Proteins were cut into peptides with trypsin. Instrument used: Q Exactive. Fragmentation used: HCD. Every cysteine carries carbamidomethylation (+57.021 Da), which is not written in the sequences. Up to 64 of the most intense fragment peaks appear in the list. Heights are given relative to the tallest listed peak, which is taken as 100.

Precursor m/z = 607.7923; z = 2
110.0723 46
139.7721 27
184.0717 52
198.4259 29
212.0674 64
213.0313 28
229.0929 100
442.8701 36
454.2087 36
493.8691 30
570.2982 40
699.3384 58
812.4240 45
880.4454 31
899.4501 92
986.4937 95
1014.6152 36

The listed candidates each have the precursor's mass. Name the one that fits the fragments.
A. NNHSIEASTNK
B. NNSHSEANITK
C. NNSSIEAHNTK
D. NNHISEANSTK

Choice C, NNSSIEAHNTK.

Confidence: firm
Peak annotations:
* 570.2982 = y5
* 699.3384 = y6
* 812.4240 = y7
* 899.4501 = y8
* 986.4937 = y9
* 229.0929 = b2
* 212.0674 = b2-NH3
* 110.0723 = immonium H